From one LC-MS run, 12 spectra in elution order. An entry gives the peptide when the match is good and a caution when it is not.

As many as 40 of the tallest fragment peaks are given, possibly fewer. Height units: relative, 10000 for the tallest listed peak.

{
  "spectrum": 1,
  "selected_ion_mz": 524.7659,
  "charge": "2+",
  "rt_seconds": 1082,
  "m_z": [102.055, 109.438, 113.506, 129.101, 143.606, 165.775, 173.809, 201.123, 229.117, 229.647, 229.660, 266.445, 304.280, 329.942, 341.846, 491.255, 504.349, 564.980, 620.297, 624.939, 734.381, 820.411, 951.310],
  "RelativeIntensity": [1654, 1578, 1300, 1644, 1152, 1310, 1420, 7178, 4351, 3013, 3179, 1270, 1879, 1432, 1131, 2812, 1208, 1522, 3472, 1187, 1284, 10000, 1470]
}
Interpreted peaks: immonium E at 102.055; a2+ at 201.123; b2+ at 229.117; y4+ at 491.255; y5+ at 620.297; y7+ at 820.411
Sequence: VESLESQTR
P(correct): 90%

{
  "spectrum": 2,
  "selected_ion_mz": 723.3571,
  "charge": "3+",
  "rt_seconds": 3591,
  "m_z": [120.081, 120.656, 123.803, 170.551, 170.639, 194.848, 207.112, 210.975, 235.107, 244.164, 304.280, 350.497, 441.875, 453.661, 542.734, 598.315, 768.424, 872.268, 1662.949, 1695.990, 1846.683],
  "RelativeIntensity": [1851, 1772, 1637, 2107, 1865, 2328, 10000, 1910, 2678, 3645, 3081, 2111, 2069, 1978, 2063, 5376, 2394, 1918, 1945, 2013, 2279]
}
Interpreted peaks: immonium F at 120.081; a2+ at 207.112; b2+ at 235.107; y2+ at 244.164; y5+ at 598.315; y7+ at 768.424
Sequence: SFDPSAREPPGSTAGLPQEPK
P(correct): 60%

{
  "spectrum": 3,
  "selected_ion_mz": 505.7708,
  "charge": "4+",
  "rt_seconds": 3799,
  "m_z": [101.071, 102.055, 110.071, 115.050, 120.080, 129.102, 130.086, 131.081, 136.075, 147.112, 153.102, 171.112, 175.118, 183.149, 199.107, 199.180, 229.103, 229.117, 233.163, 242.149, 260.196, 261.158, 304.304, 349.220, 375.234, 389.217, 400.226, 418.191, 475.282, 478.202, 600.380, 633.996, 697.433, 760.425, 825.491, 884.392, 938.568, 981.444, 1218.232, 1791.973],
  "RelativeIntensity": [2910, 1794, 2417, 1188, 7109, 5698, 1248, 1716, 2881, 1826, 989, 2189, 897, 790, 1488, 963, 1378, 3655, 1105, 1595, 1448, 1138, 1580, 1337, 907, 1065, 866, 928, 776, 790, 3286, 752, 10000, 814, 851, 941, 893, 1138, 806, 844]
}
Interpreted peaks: immonium Q at 101.071; immonium E at 102.055; immonium H at 110.071; immonium F at 120.080; a2+ at 171.112; y1+ at 175.118; b2+ at 199.107; internal-LF-CO at 233.163; internal-LQ at 242.149; internal-LF at 261.158; y6++ at 349.220; y3+ at 375.234; internal-FLQ at 389.217; internal-PENH at 478.202; y5+ at 600.380; y6+ at 697.433; y7+ at 825.491; y8+ at 938.568
Sequence: TPENHENLFLQPPKLSR
P(correct): 90%

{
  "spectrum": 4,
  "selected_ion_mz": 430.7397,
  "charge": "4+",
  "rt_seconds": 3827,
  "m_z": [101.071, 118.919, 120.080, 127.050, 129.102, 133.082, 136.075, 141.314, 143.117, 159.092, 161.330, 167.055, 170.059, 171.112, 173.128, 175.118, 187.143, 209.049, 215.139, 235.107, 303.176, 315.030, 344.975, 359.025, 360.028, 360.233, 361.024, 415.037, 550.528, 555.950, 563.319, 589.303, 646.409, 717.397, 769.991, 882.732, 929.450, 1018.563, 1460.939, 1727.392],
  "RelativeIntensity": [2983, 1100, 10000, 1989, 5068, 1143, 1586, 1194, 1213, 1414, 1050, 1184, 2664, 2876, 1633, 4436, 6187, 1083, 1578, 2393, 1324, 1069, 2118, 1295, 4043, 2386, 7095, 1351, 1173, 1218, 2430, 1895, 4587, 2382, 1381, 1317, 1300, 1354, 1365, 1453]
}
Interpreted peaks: immonium F at 120.080; a2+ at 143.117; y4+++ at 159.092; b2+ at 171.112; y1+ at 175.118; y3+ at 360.233; y5+ at 589.303; y6+ at 717.397; y9+ at 1018.563
Sequence: IGDFGLVTSLKNDGKR
P(correct): 90%

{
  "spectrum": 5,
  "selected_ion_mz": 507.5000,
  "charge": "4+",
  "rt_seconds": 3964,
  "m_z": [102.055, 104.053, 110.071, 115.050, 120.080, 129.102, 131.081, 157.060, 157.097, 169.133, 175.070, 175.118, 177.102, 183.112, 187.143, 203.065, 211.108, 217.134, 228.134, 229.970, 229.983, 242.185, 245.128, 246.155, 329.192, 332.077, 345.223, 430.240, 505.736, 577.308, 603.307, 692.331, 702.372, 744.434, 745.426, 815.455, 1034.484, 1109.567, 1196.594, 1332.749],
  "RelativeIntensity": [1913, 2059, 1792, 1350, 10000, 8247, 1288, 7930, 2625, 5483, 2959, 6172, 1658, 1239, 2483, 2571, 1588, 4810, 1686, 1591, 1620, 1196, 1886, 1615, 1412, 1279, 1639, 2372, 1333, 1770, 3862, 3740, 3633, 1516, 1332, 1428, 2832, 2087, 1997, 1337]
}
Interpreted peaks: immonium E at 102.055; immonium H at 110.071; immonium F at 120.080; a2+ at 175.070; y1+ at 175.118; b2+ at 203.065; y2+ at 246.155; y3+ at 345.223; y5+ at 603.307; y6+ at 702.372; y7+ at 815.455
Sequence: SDPFQKEQDHLVEEVAR
P(correct): 90%

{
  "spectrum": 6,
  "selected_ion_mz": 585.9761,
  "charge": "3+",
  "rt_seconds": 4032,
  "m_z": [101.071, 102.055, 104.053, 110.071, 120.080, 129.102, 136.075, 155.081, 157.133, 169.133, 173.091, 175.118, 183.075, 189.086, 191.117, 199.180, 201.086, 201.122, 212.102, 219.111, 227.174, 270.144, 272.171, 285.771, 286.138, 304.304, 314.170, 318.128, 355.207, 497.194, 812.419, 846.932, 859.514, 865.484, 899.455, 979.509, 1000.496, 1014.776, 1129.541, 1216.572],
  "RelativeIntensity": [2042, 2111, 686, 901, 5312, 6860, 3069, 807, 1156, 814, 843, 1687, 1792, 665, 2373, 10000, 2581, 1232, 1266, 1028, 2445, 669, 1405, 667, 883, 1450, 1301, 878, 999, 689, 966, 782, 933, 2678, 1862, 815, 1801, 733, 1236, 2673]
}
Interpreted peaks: immonium Q at 101.071; immonium E at 102.055; immonium H at 110.071; y1-H2O+ at 129.102; a2+ at 199.180; y2-NH3+ at 201.122; b2+ at 227.174; internal-LEA at 314.170; internal-SET at 318.128; y3+ at 355.207; y7+ at 812.419; y8+ at 899.455; y9+ at 1000.496; y10+ at 1129.541; y11+ at 1216.572
Sequence: LLEAISETSSQLEHAK
P(correct): 90%

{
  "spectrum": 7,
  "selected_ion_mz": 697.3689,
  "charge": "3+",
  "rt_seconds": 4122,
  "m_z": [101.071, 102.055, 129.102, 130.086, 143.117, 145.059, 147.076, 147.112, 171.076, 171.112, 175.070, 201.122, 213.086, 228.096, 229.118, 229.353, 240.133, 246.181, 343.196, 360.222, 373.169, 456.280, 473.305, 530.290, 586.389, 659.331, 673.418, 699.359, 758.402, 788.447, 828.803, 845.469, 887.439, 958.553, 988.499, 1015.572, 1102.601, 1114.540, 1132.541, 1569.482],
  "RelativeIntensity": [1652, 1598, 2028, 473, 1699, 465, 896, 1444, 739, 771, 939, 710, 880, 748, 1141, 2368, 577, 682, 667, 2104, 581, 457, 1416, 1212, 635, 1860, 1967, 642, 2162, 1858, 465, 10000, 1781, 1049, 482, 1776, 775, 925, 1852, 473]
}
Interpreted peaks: immonium Q at 101.071; immonium E at 102.055; y1-H2O+ at 129.102; y1-NH3+ at 130.086; internal-GI-CO at 143.117; internal-SG at 145.059; a2+ at 147.076; y1+ at 147.112; internal-GI at 171.112; b2+ at 175.070; internal-SL at 201.122; internal-VE at 229.118; y2+ at 246.181; y3-NH3+ at 343.196; y3+ at 360.222; internal-IGDS at 373.169; y4-NH3+ at 456.280; y4+ at 473.305; b5+ at 530.290; y5+ at 586.389; b6+ at 659.331; y6+ at 673.418; b7+ at 758.402; y7+ at 788.447; y8+ at 845.469; b8+ at 887.439; y9+ at 958.553; y10+ at 1015.572; y11+ at 1102.601; b11-H2O+ at 1114.540; b11+ at 1132.541
Sequence: SSQKVEVETSGIGDSLLNVK
P(correct): 99%

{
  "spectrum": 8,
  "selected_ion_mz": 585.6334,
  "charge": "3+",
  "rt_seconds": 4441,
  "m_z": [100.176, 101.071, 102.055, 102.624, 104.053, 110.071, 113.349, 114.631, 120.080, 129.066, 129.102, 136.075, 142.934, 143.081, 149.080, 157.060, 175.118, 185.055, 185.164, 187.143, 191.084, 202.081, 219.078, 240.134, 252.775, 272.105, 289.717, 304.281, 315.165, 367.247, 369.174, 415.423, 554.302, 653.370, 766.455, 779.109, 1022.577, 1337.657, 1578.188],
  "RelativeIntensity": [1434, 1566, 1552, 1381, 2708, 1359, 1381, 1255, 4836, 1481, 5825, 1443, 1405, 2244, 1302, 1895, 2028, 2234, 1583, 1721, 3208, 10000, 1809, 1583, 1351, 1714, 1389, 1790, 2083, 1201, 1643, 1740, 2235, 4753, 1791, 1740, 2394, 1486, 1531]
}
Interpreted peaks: immonium Q at 101.071; immonium E at 102.055; immonium M at 104.053; immonium H at 110.071; y1+ at 175.118; b2-NH3+ at 185.055; b2+ at 202.081; b3+ at 315.165; b4-NH3+ at 369.174; y4+ at 554.302; y5+ at 653.370; y6+ at 766.455; y8+ at 1022.577
Sequence: SNLASMEQQIVHLER
P(correct): 99%

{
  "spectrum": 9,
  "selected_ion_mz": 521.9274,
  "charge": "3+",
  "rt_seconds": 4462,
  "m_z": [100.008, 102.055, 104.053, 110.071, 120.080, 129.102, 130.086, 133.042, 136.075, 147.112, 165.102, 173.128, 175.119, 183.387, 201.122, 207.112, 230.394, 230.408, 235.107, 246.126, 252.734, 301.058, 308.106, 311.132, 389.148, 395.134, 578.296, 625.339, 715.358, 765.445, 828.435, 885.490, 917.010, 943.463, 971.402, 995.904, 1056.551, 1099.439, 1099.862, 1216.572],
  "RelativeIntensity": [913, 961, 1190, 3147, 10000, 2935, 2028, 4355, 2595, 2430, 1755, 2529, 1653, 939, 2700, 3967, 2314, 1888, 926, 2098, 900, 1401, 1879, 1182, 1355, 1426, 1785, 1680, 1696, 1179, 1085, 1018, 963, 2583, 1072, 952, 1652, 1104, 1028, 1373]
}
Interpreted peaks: immonium M at 104.053; immonium H at 110.071; immonium F at 120.080; y1-H2O+ at 129.102; y1-NH3+ at 130.086; immonium C(cam) at 133.042; y1+ at 147.112; a2+ at 173.128; b2+ at 201.122; internal-SF-CO at 207.112; internal-SF at 235.107; internal-FC(cam) at 308.106; internal-C(cam)LD at 389.148; y5+ at 578.296; y6+ at 715.358; y7+ at 828.435; y8+ at 943.463; y9+ at 1056.551; y10+ at 1216.572
Sequence: ISFC(cam)LDIHNMSVK
P(correct): 99%

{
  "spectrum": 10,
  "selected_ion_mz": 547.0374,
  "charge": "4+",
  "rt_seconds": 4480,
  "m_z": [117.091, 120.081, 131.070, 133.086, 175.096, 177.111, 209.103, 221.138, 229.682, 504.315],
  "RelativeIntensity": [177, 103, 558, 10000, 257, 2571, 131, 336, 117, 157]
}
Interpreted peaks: immonium F at 120.081; b2+ at 209.103; y4+ at 504.315
Sequence: AHAAEVSFRDPNC(cam)LLPFIK
P(correct): 60%

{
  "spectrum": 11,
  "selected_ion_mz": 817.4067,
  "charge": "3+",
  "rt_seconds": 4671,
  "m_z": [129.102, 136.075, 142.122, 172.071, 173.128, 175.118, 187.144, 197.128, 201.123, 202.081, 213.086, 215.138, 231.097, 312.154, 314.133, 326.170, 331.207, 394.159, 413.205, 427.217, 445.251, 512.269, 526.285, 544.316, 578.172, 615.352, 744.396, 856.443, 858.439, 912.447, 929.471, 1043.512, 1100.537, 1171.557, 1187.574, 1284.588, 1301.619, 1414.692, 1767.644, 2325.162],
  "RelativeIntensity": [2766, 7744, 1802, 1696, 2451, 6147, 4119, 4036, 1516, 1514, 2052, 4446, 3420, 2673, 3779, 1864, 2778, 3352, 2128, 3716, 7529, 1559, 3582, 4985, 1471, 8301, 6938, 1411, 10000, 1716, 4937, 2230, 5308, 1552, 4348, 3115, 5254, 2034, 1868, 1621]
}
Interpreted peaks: immonium Y at 136.075; internal-GN at 172.071; internal-TV-CO at 173.128; y1+ at 175.118; a2+ at 187.144; b2-H2O+ at 197.128; internal-TV at 201.123; internal-NS at 202.081; internal-TE-H2O at 213.086; b2+ at 215.138; internal-TE at 231.097; b3-H2O+ at 326.170; y3+ at 331.207; internal-TEY at 394.159; b4-H2O+ at 427.217; y4+ at 445.251; b5-H2O+ at 526.285; y5+ at 544.316; y6+ at 615.352; y7+ at 744.396; y8+ at 858.439; y9-NH3+ at 912.447; y9+ at 929.471; y10+ at 1043.512; y11+ at 1100.537; y12+ at 1187.574; y13-NH3+ at 1284.588; y13+ at 1301.619; y14+ at 1414.692
Sequence: LTETVVTEYLNSGNANEAVNGVR
P(correct): 99%

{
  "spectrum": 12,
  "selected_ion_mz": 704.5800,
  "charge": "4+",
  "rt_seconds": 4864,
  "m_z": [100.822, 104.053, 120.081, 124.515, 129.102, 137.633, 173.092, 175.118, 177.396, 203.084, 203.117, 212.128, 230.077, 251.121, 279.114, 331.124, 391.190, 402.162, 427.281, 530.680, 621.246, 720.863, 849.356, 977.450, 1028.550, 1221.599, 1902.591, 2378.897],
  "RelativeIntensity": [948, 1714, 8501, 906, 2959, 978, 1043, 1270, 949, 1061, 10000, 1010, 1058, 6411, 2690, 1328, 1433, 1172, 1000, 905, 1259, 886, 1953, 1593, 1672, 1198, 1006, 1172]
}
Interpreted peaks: immonium M at 104.053; immonium F at 120.081; internal-AT at 173.092; y1+ at 175.118; internal-MA at 203.084; internal-ND at 230.077; a2+ at 251.121; b2+ at 279.114; internal-TND at 331.124; y3+ at 391.190; internal-ATND at 402.162; y5+ at 621.246; y7+ at 849.356; y8+ at 977.450
Sequence: FMATNDLMTELQKDSIKLDDDSER
P(correct): 90%

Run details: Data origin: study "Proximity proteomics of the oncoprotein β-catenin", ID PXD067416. The sample derives from Homo sapiens. The sample: strain: HEK293T; material: cells, streptavidin pull-down of biotinylated proteins; treatment: biotin; dose: 500 µM biotin; time: 0.5 h biotin labelling; medium: DMEM with 10% fetal bovine serum. Cleaved with trypsin. Fragment spectra were generated by HCD and measured on LTQ Orbitrap Velos.